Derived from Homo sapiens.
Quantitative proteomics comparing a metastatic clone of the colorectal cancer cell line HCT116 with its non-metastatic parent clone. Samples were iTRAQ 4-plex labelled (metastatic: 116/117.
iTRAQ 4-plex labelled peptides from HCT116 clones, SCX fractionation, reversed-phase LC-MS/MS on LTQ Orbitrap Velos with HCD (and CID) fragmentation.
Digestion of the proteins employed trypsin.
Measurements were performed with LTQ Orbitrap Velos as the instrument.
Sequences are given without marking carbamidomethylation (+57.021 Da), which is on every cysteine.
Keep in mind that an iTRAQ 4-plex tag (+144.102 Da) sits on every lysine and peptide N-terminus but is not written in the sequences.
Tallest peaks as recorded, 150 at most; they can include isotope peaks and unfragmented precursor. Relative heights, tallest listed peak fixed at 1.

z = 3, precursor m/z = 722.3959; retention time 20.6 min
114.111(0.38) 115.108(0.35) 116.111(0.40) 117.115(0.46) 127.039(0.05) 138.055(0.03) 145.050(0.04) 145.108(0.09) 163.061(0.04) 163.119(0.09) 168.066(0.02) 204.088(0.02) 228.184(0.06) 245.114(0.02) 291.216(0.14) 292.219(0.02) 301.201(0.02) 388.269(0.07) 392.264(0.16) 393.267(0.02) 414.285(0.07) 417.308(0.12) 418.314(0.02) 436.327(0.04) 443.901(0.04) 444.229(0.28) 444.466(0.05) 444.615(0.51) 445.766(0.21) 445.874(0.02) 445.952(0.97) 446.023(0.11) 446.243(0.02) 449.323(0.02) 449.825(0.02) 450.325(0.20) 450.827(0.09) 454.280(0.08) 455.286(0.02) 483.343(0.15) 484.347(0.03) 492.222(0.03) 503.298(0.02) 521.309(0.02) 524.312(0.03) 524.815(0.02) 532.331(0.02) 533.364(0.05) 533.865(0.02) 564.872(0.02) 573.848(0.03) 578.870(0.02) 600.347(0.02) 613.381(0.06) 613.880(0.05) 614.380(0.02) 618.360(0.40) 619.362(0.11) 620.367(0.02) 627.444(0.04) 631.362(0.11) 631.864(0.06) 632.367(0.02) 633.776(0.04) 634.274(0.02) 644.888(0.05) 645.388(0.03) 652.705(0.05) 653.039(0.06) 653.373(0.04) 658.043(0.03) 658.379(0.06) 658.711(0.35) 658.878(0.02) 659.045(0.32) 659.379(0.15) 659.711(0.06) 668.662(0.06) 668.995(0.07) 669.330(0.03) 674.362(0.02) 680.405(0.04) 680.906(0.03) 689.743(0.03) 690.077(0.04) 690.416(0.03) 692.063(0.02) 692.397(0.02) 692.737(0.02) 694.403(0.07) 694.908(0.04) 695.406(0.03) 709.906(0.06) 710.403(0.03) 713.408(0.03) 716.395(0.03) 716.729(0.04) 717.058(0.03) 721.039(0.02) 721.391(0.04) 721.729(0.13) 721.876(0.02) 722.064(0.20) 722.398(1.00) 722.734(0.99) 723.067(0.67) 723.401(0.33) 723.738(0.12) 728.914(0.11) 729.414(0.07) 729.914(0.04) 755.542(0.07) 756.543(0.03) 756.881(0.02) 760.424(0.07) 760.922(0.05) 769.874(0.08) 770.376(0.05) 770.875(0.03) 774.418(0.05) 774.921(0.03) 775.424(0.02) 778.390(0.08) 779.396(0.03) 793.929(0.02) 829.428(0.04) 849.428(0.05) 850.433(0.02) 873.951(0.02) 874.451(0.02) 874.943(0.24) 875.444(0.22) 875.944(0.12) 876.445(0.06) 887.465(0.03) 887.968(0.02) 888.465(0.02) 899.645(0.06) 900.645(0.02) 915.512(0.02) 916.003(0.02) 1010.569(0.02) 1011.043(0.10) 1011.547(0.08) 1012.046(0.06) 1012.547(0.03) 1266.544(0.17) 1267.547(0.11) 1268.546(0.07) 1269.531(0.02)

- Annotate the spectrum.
  291.216 = y1 | 392.264 = y2 | 521.309 = y3 | 618.360 = y4 | 778.390 = y5 | 849.428 = y6 | 1266.544 = y9 | 633.776 = y9^2+ | 769.874 = y10^2+ | 874.943 = y12^2+ | 417.308 = b1 | 627.444 = b3 | 899.645 = b4 | 450.325 = b4^2+ | 578.870 = b6^2+ | 694.403 = b8^2+ | 774.418 = b9^2+ | 887.465 = b11^2+ | 503.298 = y3-H2O | 600.347 = y4-H2O | 716.395 = parent-H2O^3+ | 716.729 = parent-NH3^3+ | 722.398 = parent^3+ | 483.343 = PLK internal | 145.108 = whole tag | 114.111 = reporter | 115.108 = reporter | 116.111 = reporter | 117.115 = reporter | 292.219 = y1 isotope | 393.267 = y2 isotope | 418.314 = b1 isotope | 450.827 = b4^2+ isotope | 484.347 = PLK internal isotope | 619.362 = y4 isotope | 620.367 = y4 2nd isotope | 634.274 = y9^2+ isotope | 694.908 = b8^2+ isotope | 695.406 = b8^2+ 2nd isotope | 717.058 = parent-NH3^3+ isotope | 722.734 = parent^3+ isotope | 723.067 = parent^3+ 2nd isotope | 723.401 = parent^3+ 3rd isotope | 770.376 = y10^2+ isotope | 770.875 = y10^2+ 2nd isotope | 774.921 = b9^2+ isotope | 775.424 = b9^2+ 2nd isotope | 779.396 = y5 isotope | 850.433 = y6 isotope | 875.444 = y12^2+ isotope | 875.944 = y12^2+ 2nd isotope | 876.445 = y12^2+ 3rd isotope | 887.968 = b11^2+ isotope | 888.465 = b11^2+ 2nd isotope | 900.645 = b4 isotope | 1267.547 = y9 isotope | 1268.546 = y9 2nd isotope

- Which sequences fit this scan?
  KPLKPCCACPETK 99%